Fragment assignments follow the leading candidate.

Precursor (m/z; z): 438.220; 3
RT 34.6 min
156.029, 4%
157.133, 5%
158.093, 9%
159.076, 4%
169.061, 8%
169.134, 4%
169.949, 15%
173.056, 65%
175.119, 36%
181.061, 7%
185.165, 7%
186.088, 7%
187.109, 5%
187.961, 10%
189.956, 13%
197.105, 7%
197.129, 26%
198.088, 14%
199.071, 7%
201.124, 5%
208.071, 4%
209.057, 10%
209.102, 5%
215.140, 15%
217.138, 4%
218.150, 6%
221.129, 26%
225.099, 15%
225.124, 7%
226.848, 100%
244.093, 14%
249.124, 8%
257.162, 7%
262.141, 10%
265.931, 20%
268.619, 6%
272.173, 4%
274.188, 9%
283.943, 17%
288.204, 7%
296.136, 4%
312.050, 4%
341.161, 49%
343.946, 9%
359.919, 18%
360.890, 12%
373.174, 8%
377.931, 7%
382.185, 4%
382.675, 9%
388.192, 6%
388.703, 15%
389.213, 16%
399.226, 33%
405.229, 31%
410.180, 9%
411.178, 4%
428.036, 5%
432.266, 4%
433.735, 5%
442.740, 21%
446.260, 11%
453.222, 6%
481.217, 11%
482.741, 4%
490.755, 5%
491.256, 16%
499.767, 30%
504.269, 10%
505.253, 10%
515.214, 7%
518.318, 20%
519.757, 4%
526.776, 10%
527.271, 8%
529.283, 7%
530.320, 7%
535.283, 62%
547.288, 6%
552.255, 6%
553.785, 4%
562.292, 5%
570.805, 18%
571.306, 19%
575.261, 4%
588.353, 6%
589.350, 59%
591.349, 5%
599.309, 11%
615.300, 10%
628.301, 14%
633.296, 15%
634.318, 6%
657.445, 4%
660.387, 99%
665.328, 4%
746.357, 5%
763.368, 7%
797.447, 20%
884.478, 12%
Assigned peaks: y1-NH3 (158.093), b2 (173.056), y1 (175.119), internal AN (186.088), internal SH-CO (197.105), internal HA (209.102), internal SH (225.099), b3 (244.093), y2-NH3 (257.162), y2 (274.188), internal SHA (296.136), y7^2 (399.226), y3 (405.229), internal ANSH (410.180), y8-H2O^2 (433.735), y8^2 (442.740), y9-H2O^2 (490.755), y9-NH3^2 (491.256), y9^2 (499.767), y4 (518.318), y10^2 (535.283), y11-NH3^2 (562.292), y11^2 (570.805), y11^2 13C (571.306), y5 (589.350), y12^2 (599.309), y6 (660.387), y7 (797.447), y8 (884.478)
Best candidate: DGAANSHAAIMVR
Confidence in the match: 99%
Not ruled out: none
Calculated monoisotopic mass: 1311.6354 Da; Cleavages seen: 12 of 12; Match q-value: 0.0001; Organism: Escherichia coli; Observed mass: 1311.638 Da

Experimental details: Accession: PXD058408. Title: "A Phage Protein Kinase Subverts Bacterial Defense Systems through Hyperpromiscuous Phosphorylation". Material from Escherichia coli was analysed. Sample details: material: cells. Protease: trypsin. The technique used to fragment the peptides was HCD.